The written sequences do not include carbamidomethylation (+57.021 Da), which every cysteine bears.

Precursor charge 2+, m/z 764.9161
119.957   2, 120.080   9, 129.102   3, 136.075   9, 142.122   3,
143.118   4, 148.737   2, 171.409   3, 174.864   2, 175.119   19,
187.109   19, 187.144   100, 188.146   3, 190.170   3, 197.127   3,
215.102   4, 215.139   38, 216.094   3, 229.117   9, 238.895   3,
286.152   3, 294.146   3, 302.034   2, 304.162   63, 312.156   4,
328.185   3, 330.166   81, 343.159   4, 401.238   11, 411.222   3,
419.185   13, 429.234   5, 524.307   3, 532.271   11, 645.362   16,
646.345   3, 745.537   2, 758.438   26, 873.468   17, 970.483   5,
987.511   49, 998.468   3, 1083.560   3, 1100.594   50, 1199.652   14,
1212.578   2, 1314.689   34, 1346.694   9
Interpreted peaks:
y1 +R: 175.119
y2 +E: 304.162
y3 +D: 419.185
y4 +L: 532.271
y5 +L: 645.362
y6 +L: 758.438
y7 +D: 873.468
y8 +N: 987.511
y9 +L: 1100.594
y10 +V: 1199.652
y11 +D: 1314.689
b2 +TL: 215.139
b3 +D: 330.166
b4 +V: 429.234
y2-H2O: 286.152
y8-NH3: 970.483
y9-NH3: 1083.560
b2-H2O: 197.127
b3-H2O: 312.156
b4-H2O: 411.222
b5-H2O: 524.307
a2: 187.144
a4: 401.238
internal-DV-CO: 187.109
internal-DV: 215.102
internal-LD: 229.117
internal-LDV: 328.185
internal-LND: 343.159
a2 13C: 188.146
Putative peptide: TLDVLNDLLLDER [secure]
Chemical formula: C66H113N17O24 | Calculated monoisotopic mass: 1527.8144 Da | Precursor mass error: +2.1 ppm | Intensity explained: 90% | Protein: Uncharacterized protein (SMACR_01474, A0A8S8ZUC3) | Protein's organism: Sordaria macrospora | Stretches of unproven order: T1-L2

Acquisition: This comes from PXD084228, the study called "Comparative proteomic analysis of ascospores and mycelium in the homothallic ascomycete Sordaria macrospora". Species of origin: Sordaria macrospora. Sample conditions: genotype: wild type; medium: SWG medium. Protein cleavage by trypsin. Acquisition: HCD on Q Exactive HF.